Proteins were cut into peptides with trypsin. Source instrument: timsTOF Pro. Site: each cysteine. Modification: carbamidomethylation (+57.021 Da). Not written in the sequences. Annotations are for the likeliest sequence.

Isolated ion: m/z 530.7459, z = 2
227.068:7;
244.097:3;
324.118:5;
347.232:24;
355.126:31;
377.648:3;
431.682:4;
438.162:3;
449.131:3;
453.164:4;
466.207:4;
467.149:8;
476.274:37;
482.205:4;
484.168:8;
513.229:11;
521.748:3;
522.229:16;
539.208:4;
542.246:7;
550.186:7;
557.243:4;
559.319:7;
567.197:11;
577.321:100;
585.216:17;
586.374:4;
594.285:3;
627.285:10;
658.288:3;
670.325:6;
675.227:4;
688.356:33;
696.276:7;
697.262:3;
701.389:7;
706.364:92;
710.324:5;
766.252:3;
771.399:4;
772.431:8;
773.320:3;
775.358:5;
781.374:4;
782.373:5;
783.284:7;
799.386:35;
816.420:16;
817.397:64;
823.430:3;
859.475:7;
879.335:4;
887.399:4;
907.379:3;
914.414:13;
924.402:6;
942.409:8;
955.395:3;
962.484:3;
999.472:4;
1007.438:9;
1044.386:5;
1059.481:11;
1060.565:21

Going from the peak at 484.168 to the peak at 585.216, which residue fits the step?
Measured gap 101.048 versus residue mass 101.048: a match to threonine (T).

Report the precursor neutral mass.
1059.477 Da [(m/z − 1.00728) × 2].

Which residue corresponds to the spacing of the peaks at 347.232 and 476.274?
The spacing of 129.042 matches glutamate (E), whose residue mass is 129.043.

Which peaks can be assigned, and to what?
577.321 y5
706.364 y6
817.397 y7-NH3
476.274 y4
688.356 y6-H2O
355.126 b3
347.232 y3
585.216 b5
522.229 parent-NH3^2
816.420 y7-H2O
484.168 b4
467.149 b4-NH3
227.068 b2
783.284 b7-H2O

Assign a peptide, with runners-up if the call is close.
[-17.0265]-QDQETESIK
Match probability: 99%

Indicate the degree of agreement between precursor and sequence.
theoretical_mz=530.7433; error=+4.9 ppm.

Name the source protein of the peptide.
Mitochondrial Carrier (MC) Family (AM587_10004664, W2LUN1), residues 50 to 58.

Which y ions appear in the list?
y3, y4, y5 and y6.